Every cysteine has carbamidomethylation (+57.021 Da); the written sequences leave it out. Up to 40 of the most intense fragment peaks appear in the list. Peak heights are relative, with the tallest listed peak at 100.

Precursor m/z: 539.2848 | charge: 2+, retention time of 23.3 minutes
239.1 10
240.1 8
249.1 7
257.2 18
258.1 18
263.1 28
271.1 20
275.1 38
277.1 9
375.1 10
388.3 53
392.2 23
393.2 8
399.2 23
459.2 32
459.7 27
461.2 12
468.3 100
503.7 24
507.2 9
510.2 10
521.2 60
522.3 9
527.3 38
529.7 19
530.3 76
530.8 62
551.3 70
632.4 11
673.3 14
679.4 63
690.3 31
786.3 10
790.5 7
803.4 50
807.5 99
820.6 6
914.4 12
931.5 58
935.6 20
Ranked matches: {"AAQQQYLQK": 0.99}
Molecular formula: C47H76N14O15
Calculated mass: 1076.5615 Da
Mass error: -5.9 ppm
Matched intensity: 71%
Backbone bonds with an ion: 8 of 8
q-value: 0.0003
Protein match: Eukaryotic translation initiation factor 3 subunit H (AB1Y20_008616, A0AB34IRS1)
Location: 254-262
Taxon: Prymnesium parvum
Order not fixed by the main ion series: none
Annotated peaks: 257.2 y2-H2O+, 258.1 y2-NH3+, 271.1 b3+, 275.1 y2+, 388.3 y3+, 399.2 b4+, 468.3 y7++, 503.7 y8++, 510.2 b5-NH3+, 527.3 b5+, 530.3 parent-H2O++, 551.3 y4+, 673.3 b6-NH3+, 679.4 y5+, 690.3 b6+, 786.3 b7-NH3+, 790.5 y6-NH3+, 803.4 b7+, 807.5 y6+, 914.4 b8-NH3+, 931.5 b8+, 935.6 y7+

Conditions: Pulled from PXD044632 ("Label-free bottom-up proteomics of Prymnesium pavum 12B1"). Origin (species): Prymnesium parvum. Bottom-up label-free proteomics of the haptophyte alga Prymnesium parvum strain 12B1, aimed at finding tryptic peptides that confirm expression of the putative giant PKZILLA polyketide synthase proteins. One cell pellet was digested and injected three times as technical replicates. Sample conditions: strain: 12B1; material: lyophilized cell pellet; extract: tryptic peptides (urea/SDS lysate). Peptides were generated by digestion with trypsin. For these measurements the instrument was Orbitrap Fusion and fragmentation was done by CID. Fragment m/z values are accurate only to about 0.5.